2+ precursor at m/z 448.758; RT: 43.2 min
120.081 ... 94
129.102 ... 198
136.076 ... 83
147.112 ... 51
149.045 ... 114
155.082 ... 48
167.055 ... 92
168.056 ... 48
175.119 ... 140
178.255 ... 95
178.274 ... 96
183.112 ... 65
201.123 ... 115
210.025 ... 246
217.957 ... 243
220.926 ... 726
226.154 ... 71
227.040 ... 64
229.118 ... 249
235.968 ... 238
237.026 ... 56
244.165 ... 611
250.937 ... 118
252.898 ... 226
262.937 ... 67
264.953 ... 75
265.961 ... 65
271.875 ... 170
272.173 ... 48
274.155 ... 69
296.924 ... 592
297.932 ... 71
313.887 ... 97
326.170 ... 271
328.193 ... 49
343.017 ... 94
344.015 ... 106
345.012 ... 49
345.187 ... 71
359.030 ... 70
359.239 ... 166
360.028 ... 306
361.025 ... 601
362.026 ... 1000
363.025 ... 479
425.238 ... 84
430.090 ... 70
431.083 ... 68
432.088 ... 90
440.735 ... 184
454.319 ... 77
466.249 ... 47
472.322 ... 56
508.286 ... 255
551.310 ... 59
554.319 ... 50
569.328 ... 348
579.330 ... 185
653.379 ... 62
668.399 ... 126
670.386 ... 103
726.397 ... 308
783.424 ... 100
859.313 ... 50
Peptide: LDVPLDPK
ID confidence: very strong
Mods: none
Chemical formula: C41H69N9O13
Calculated mass: 895.5015 Da
Share of listed intensity explained: 18%
Bond coverage: 6 of 7
Organism: Mus musculus
Precursor neutral mass: 895.501 Da
Cleavage: one end was not made by the enzyme
Residues the ladder does not order: L5-D6
Interpreted peaks: 244.17 = y(2); 569.33 = y(5); 229.12 = b(2); 129.10 = y(1)-18; 668.40 = y(6); 201.12 = a(2); 783.42 = y(7); 425.24 = b(4); 226.15 = y(2)-18; 147.11 = y(1)

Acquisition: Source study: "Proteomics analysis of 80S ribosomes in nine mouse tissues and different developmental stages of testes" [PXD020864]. Derived from Mus musculus. Experimental condition: material: brain; time: adult; extract: 80S ribosome (monosome) proteins. Digest: trypsin. Mass spectrometer Orbitrap Fusion Lumos, fragmentation HCD.